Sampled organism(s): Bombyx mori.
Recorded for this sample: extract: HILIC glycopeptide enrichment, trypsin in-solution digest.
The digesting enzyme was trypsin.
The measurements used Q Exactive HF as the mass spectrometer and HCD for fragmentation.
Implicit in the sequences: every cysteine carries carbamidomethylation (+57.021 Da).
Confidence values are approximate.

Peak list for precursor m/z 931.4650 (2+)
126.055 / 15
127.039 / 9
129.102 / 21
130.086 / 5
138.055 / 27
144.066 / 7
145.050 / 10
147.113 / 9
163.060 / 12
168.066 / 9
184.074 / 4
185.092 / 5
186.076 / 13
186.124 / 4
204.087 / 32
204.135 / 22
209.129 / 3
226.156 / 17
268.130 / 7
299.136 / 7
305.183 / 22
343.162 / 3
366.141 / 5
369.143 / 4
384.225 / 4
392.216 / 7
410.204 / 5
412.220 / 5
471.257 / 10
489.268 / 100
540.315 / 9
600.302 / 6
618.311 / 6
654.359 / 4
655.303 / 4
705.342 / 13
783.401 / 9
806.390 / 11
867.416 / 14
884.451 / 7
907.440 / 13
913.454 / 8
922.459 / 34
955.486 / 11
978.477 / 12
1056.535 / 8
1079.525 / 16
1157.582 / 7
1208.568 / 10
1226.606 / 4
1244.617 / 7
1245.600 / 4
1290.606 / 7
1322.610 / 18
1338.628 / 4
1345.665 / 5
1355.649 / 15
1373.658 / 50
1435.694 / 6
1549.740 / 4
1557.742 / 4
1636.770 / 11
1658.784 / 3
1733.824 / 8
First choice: KPSNLNETATTSEPSTGK (prob. 99%)
Precursor error: +4.8 ppm | Intensity explained: 76% | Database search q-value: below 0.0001 | Residues the ladder does not order: none
Annotation: 147.113 [y1], 204.135 [y2], 305.183 [y3], 392.216 [y4], 489.268 [y5], 618.311 [y6], 705.342 [y7], 806.390 [y8], 907.440 [y9], 978.477 [y10], 1079.525 [y11], 1208.568 [y12], 1322.610 [y13], 1435.694 [y14], 1549.740 [y15], 1636.770 [y16], 1733.824 [y17], 867.416 [y17 2+], 226.156 [b2], 540.315 [b5], 654.359 [b6], 783.401 [b7], 884.451 [b8], 955.486 [b9], 1056.535 [b10], 1157.582 [b11], 1244.617 [b12], 1373.658 [b13], 1557.742 [b15], 1658.784 [b16], 129.102 [y1-H2O], 130.086 [y1-NH3], 186.124 [y2-H2O], 471.257 [y5-H2O], 600.302 [y6-H2O], 209.129 [b2-NH3], 410.204 [b4-NH3], 1226.606 [b12-H2O], 1355.649 [b13-H2O], 1345.665 [a13], 922.459 [parent-H2O 2+], 185.092 [internal PS], 299.136 [internal PSN], 343.162 [internal PSTG], 412.220 [internal PSNL], 655.303 [internal PSNLNE]